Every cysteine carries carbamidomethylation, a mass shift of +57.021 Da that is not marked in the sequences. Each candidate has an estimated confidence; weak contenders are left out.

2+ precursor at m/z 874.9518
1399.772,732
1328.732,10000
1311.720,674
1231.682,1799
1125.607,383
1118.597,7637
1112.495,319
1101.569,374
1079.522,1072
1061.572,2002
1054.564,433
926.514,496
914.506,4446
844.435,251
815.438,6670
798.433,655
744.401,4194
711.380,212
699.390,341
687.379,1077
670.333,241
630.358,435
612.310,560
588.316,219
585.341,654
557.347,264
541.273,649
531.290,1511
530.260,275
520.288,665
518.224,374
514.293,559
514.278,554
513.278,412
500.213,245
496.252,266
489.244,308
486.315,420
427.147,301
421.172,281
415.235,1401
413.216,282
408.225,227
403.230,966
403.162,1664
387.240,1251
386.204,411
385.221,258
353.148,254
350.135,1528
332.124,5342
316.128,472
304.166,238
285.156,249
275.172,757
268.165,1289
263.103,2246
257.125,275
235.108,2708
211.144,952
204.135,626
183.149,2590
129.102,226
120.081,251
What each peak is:
204.135  y2 +GK
275.172  y3 +A
403.230  y4 +Q
531.290  y5 +Q
630.358  y6 +V
687.379  y7 +G
744.401  y8 +G
815.438  y9 +A
408.225  y9++
914.506  y10 +V
1061.572  y11 +F
1118.597  y12 +G
1231.682  y13 +I
1328.732  y14 +P
1399.772  y15 +A
263.103  b2 +DF
350.135  b3 +S
421.172  b4 +A
518.224  b5 +P
129.102  y1-H2O
385.221  y4-H2O
386.204  y4-NH3
1101.569  y12-NH3
332.124  b3-H2O
403.162  b4-H2O
500.213  b5-H2O
235.108  a2
183.149  PI-CO internal
211.144  PI internal
257.125  QQ internal
268.165  PIG internal
285.156  GVQ internal
304.166  GFV internal
413.216  GVQQ internal
415.235  PIGF internal
585.341  PIGFVA internal
120.081  immonium F
Possible peptides: {"DFSAPIGFVAGGVQQAGK": 0.99}
Modifications: none | Molecular formula: C79H121N21O24 | Mass error: -0.2 ppm | Cleavages seen: 15 of 17 | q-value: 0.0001 | Neutral mass: 1747.889 Da

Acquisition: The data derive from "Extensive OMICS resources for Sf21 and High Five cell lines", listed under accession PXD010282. Organisms in this study: Spodoptera frugiperda and Trichoplusia ni. The enzyme used for digestion was trypsin. Processing: isotope clusters collapsed and converted to charge 1; other peaks left as measured.